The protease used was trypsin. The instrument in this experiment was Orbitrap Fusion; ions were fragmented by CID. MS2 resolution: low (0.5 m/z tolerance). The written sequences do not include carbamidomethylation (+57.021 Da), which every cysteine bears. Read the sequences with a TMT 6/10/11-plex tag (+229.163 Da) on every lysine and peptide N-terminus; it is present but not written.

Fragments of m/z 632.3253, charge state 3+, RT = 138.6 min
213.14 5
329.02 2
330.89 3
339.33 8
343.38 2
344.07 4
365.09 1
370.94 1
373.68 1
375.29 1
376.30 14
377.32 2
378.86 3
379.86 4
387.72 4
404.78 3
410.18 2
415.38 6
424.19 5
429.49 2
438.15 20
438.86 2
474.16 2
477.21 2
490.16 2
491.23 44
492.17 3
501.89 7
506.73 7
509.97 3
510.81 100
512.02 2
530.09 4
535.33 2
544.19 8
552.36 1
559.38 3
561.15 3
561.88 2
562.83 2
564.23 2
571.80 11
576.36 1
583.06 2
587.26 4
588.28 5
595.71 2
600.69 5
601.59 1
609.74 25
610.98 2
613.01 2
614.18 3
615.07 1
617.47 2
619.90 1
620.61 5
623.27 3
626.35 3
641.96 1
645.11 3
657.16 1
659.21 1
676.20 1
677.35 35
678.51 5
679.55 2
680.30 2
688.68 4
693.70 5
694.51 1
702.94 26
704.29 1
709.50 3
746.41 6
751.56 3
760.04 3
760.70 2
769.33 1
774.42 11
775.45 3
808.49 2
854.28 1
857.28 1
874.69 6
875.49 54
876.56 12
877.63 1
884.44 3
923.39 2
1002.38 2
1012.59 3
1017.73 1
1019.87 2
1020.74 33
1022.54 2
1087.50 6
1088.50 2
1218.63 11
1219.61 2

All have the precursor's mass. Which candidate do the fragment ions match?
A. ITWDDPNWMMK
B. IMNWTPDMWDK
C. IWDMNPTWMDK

Chosen: B (IMNWTPDMWDK).

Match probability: 99%
Peak labels: 376.30: y1 | 491.23: y2 | 677.35: y3 | 808.49: y4 | 510.81: y6^2 | 588.28: b3 | 774.42: b4 | 875.49: b5 | 438.15: b5^2 | 1087.50: b7 | 1218.63: b8 | 609.74: b8^2 | 702.94: b9^2 | 377.32: y1+i | 492.17: y2+i | 678.51: y3+i | 775.45: b4+i | 876.56: b5+i | 1088.50: b7+i | 1219.61: b8+i